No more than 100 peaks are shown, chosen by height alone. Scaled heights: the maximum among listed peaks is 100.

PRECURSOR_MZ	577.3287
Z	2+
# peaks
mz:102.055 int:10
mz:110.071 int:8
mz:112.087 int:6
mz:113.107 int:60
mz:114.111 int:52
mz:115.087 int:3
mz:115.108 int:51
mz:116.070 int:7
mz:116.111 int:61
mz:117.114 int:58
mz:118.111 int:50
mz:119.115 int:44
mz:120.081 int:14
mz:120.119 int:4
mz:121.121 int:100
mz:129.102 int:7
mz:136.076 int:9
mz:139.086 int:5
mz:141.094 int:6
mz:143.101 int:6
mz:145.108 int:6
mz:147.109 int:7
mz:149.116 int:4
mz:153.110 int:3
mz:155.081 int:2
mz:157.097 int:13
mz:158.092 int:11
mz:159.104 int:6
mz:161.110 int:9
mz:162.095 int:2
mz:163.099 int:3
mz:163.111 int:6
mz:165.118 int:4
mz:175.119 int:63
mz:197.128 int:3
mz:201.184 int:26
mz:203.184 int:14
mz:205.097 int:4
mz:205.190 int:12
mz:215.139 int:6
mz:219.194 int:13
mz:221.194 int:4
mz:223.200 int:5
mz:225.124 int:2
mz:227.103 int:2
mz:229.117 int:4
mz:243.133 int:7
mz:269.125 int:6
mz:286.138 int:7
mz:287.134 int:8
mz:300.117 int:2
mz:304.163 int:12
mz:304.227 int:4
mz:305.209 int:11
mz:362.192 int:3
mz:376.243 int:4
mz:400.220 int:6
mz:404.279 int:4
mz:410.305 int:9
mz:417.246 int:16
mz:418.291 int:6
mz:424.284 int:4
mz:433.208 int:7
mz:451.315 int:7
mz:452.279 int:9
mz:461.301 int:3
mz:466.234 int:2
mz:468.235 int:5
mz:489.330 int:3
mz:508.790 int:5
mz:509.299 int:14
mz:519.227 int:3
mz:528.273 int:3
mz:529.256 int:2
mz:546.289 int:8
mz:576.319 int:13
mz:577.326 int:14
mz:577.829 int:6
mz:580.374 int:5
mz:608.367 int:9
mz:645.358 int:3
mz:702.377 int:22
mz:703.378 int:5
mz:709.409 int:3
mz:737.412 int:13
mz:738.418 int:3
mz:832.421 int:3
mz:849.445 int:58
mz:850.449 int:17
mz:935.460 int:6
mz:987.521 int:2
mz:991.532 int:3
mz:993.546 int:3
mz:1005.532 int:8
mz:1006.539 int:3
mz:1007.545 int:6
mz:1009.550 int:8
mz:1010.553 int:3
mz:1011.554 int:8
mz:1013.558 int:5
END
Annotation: {"121.121": "tag reporter", "175.119": "y1", "116.111": "tag reporter", "113.107": "tag reporter", "117.114": "tag reporter", "114.111": "tag reporter", "115.108": "tag reporter", "118.111": "tag reporter", "119.115": "tag reporter", "702.377": "y6", "417.246": "y3", "577.326": "precursor²⁺", "509.299": "b2", "737.412": "b4", "304.163": "y2", "158.092": "y1-NH3", "102.055": "imm. E", "608.367": "b3", "452.279": "b1", "546.289": "y4", "287.134": "y2-NH3", "286.138": "internal-GVE", "577.829": "precursor²⁺ 13C", "112.087": "imm. R-NH3", "400.220": "y3-NH3", "580.374": "a3", "703.378": "y6 13C", "424.284": "a1", "120.119": "tag reporter", "528.273": "y4-H2O", "645.358": "y5", "738.418": "b4 13C", "529.256": "y4-NH3"}
First choice: (itraq8)-FGVELER (very strong, 99%)
Mods: an iTRAQ 8-plex tag on the N-terminus; Elemental formula: C45[13C]7H84N13[15N]O15; Theoretical neutral mass: 1152.6446 Da; Matched intensity: 61%; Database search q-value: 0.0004; Protein's organism: Phaeodactylum tricornutum; Precursor neutral mass: 1152.643 Da; Residues the ladder does not order: none

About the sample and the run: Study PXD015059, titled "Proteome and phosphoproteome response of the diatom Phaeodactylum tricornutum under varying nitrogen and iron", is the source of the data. Organism: Phaeodactylum tricornutum. Proteolytic enzyme: trypsin. The measurements were made on LTQ Orbitrap Velos.